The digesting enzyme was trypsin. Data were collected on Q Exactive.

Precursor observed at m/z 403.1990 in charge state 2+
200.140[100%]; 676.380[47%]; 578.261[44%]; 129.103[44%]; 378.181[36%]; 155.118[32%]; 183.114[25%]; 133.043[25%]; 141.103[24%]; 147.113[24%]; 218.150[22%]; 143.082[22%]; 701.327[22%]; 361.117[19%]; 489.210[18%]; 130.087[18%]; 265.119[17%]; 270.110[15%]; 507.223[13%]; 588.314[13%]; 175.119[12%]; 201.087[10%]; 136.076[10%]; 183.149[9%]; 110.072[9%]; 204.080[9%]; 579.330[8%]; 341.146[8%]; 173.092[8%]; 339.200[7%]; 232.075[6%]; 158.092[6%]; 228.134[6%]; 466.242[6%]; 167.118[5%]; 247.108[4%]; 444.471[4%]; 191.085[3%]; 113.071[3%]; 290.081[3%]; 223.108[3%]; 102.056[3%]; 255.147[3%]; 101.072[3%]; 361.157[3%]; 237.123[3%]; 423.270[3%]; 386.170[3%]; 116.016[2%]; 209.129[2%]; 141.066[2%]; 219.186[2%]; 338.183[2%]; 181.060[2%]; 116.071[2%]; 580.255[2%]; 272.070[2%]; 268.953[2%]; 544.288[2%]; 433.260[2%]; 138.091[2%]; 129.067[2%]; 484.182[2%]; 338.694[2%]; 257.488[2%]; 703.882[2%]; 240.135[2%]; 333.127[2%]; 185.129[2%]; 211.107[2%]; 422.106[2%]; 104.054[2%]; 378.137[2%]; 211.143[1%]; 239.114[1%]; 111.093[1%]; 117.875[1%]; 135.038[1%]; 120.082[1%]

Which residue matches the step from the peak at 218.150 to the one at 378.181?
Subtraction gives 160.031, which matches the residue mass of cysteine (C) with carbamidomethylation (160.031).

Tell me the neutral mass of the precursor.
M = (m/z − 1.00728) × 2 = 804.383 Da.

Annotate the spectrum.
147.113  y1 +K
218.150  y2 +A
378.181  y3 +C[+57.0215]
507.223  y4 +E
578.261  y5 +A
228.134  b2 +NI
129.103  y1-H2O
130.087  y1-NH3
361.157  y3-NH3
489.210  y4-H2O
211.107  b2-NH3
200.140  a2
361.117  int AEC[+57.0215]
102.056  imm(E)
133.043  imm(C(cam))

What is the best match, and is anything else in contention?
1. NIAEC[+57.0215]AK, probability 99%

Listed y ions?
y1, y2, y3, y4 and y5.

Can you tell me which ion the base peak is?
The ion observed at m/z 200.140 is a2. It represents the first 2 residues (NI), charge 1+, minus CO.

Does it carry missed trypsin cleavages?
Missed cleavages: none.

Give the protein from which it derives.
Uncharacterized protein (HMPREF9195_02091, A0AA87TE80, Treponema medium), residues 38 to 44 (other genes whose proteins hold it: 1).